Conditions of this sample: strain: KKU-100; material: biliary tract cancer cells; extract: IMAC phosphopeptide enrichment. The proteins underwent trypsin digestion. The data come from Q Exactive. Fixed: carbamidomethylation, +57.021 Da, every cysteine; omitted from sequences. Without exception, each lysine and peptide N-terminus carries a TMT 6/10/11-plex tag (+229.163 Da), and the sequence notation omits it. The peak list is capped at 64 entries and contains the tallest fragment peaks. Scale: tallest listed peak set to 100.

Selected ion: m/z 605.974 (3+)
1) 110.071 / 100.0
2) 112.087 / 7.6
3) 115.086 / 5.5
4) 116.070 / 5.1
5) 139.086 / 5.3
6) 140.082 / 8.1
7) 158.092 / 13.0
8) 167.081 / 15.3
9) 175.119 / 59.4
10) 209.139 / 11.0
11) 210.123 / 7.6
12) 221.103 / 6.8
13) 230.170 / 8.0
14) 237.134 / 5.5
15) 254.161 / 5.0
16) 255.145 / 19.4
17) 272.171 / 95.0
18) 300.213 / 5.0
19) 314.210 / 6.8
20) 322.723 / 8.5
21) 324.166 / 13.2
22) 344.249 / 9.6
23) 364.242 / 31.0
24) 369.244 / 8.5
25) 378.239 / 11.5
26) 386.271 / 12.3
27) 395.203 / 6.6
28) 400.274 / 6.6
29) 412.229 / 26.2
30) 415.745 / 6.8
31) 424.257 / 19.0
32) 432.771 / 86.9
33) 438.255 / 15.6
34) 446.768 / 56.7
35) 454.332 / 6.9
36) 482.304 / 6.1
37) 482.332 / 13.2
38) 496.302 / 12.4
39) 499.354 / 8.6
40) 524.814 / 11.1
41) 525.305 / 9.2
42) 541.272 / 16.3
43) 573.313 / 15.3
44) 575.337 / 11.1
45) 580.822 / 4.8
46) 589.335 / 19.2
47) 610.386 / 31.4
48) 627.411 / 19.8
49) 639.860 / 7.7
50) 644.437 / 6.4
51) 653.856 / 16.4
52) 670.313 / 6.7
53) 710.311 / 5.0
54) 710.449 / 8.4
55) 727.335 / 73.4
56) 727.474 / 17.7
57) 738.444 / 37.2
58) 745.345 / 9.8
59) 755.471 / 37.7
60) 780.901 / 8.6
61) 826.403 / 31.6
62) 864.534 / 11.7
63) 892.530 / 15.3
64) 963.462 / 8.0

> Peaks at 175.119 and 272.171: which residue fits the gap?
A difference of 97.052 is observed; it matches proline (P), residue mass 97.053.

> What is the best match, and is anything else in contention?
RIQQHVGEEAS(ph)PR
Reliability: confident

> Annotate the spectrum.
y1 (175.12) | y2 (272.17) | b1 (386.27) | b2 (499.35) | b3 (627.41) | b3^2+ (314.21) | b4 (755.47) | b4^2+ (378.24) | b5 (892.53) | b5^2+ (446.77) | b6^2+ (496.30) | b7^2+ (524.81) | b8^2+ (589.34) | b9^2+ (653.86) | y1-17 (158.09) | y2-18 (254.16) | y2-17 (255.15) | y4-98 (412.23) | y5-98 (541.27) | y6-98 (670.31) | y7-98 (727.34) | y8-98 (826.40) | y9-98 (963.46) | b2-17 (482.33) | b3-17 (610.39) | b4-17 (738.44) | b5-17^2+ (438.26) | b8-17^2+ (580.82) | a4 (727.47) | a5 (864.53) | precursor-98^3+ (573.31) | int(HV-28) (209.14) | int(HV) (237.13) | Imm-H (110.07) | Imm-R-17 (112.09) | cleaved tag (230.17)

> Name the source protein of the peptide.
Rho guanine nucleotide exchange factor 40 (ARHGEF40, Q8TER5), residues 951 to 963.

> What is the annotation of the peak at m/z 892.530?
m/z 892.530 is assigned as b5, that is, the first 5 residues (RIQQH), charge 1+.

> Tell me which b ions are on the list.
b1, b2, b3, b4, b5, b6, b7, b8 and b9.